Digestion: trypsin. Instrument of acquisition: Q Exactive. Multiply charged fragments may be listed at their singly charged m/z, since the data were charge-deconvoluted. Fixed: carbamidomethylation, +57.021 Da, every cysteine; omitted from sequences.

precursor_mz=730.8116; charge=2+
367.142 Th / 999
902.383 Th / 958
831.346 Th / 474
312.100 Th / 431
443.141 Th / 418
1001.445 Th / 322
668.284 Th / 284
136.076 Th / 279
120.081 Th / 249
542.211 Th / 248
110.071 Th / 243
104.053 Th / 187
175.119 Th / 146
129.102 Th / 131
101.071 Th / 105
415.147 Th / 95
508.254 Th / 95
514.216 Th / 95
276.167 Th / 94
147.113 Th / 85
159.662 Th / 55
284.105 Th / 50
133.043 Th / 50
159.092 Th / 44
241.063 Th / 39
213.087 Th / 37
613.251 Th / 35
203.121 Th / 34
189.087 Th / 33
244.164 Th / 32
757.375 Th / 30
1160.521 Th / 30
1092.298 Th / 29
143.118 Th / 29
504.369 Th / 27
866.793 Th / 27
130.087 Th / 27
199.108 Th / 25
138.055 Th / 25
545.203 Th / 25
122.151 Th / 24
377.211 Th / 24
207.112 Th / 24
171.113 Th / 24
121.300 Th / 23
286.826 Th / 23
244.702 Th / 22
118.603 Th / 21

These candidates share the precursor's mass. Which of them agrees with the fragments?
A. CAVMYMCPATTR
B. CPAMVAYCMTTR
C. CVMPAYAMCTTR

Choice B, CPAMVAYCMTTR. b and y ions matched in the spectrum: 3 for A, 8 for B and 5 for C.

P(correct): 99%
Assignments: 104.053 (Imm-M); 133.043 (a1); 136.076 (Imm-Y); 143.118 (internal VA-CO); 171.113 (internal VA); 175.119 (y1); 276.167 (y2); 377.211 (y3); 508.254 (y4); 668.284 (y5); 831.346 (y6); 902.383 (y7); 1001.445 (y8)